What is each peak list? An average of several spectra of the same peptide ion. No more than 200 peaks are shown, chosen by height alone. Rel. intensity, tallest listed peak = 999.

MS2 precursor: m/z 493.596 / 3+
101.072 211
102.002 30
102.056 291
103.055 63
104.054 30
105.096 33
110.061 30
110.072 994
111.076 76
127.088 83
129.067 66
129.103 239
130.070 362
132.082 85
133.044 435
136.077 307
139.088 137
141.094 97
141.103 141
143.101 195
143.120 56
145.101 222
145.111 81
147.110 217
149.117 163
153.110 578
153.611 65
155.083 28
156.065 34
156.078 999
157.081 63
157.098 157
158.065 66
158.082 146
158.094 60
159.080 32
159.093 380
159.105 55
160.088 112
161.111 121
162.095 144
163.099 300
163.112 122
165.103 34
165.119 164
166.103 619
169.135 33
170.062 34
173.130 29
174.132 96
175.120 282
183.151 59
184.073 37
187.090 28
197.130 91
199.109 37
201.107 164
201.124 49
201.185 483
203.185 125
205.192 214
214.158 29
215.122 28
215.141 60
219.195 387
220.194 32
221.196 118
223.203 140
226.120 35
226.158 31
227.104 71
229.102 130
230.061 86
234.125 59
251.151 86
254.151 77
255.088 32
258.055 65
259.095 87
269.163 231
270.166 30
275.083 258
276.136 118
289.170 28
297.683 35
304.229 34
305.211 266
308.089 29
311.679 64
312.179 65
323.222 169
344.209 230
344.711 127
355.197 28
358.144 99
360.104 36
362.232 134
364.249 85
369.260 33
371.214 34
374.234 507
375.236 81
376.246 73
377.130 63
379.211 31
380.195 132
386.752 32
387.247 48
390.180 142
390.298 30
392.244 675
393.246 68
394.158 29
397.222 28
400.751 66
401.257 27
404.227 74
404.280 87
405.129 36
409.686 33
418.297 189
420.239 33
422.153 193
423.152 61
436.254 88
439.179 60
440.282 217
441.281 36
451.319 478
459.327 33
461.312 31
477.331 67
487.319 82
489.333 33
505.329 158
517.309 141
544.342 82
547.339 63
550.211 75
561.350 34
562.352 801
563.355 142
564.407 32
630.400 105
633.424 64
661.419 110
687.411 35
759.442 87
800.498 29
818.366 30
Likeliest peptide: [iTRAQ8plex]-SIGVC[Carbamidomethyl]NFQIH (confidence 99%)
Formula: C58[13C]7H103N18[15N]O18S | Calculated mass: 1477.7654 Da | Taxon: Escherichia coli | Residues whose order the peaks leave open: C5-F7
Peak identities:
mz,ion
101.072,imm(Q)
110.072,imm(H)
111.076,imm(H) 13C
133.044,imm(C(cam))
156.078,y_1
157.081,y_1 13C
199.109,y_3²⁺
251.151,y_2-H2O
269.163,y_2
270.166,y_2 13C
305.211,intact tag
364.249,a_1
379.211,y_3-H2O
380.195,y_3-NH3
390.180,int(NFQ)
392.244,b_1
393.246,b_1 13C
397.222,y_3
409.686,y_6²⁺
422.153,int(C[Carbamidomethyl]NF)
423.152,int(C[Carbamidomethyl]NF) 13C
477.331,a_2
487.319,b_2-H2O
505.329,b_2
544.342,b_3-H2O
550.211,int(C[Carbamidomethyl]NFQ)
562.352,b_3
563.355,b_3 13C
633.424,a_4
661.419,b_4
818.366,y_6

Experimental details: The sample comes from Escherichia coli. Fragmentation | HCD.